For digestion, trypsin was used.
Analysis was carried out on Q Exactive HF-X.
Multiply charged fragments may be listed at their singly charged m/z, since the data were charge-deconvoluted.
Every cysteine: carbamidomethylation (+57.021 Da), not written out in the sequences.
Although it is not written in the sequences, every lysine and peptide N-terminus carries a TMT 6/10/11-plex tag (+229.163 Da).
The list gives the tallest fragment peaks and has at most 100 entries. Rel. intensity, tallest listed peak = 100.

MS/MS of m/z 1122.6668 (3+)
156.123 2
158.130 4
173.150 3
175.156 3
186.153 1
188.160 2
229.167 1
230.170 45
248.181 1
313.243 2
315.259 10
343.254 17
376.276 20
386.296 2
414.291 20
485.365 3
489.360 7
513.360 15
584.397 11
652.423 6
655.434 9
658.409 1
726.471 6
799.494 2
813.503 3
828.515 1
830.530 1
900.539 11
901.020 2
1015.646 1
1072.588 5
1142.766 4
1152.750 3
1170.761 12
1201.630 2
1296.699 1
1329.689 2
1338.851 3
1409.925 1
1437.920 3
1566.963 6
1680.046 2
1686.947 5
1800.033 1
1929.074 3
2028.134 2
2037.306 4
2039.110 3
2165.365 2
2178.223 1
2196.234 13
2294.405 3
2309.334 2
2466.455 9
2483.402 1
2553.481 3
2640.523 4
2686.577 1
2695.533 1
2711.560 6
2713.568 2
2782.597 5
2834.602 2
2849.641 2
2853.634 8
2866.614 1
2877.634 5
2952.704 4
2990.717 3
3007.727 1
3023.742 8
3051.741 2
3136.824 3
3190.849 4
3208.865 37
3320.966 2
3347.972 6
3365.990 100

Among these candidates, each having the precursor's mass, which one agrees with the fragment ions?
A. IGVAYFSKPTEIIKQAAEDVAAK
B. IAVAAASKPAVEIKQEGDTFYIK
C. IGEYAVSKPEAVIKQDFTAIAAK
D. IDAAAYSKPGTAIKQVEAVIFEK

Final answer: B, IAVAAASKPAVEIKQEGDTFYIK. Match counts for b and y ions: 4 for A, 38 for B, 4 for C and 4 for D.

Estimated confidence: almost certain
Ions assigned: {"y1+ +K": 376.276, "y2+ +I": 489.360, "y3+ +Y": 652.423, "y4+ +F": 799.494, "y5+ +T": 900.539, "y7+ +GD": 1072.588, "y8+ +E": 1201.630, "y9+ +Q": 1329.689, "y10+ +K": 1686.947, "y11+ +I": 1800.033, "y12+ +E": 1929.074, "y13+ +V": 2028.134, "y15+ +PA": 2196.234, "y16+ +K": 2553.481, "y17+ +S": 2640.523, "y18+ +A": 2711.560, "y19+ +A": 2782.597, "y20+ +A": 2853.634, "y21+ +V": 2952.704, "y22+ +A": 3023.742, "b1+ +I": 343.254, "b2+ +A": 414.291, "b3+ +V": 513.360, "b4+ +A": 584.397, "b5+ +A": 655.434, "b6+ +A": 726.471, "b7+ +S": 813.503, "b8+ +K": 1170.761, "b10+ +PA": 1338.851, "b11+ +V": 1437.920, "b12+ +E": 1566.963, "b13+ +I": 1680.046, "b14+ +K": 2037.306, "b15+ +Q": 2165.365, "b16+ +E": 2294.405, "b18+ +GD": 2466.455, "b21+ +TFY": 2877.634, "b22+ +I": 2990.717, "y15-H2O+": 2178.223, "b8-H2O+": 1152.750, "a1+": 315.259, "a2+": 386.296, "a3+": 485.365, "a8+": 1142.766, "a11+": 1409.925, "a21+": 2849.641, "parent+": 3365.990, "cleaved tag": 230.170}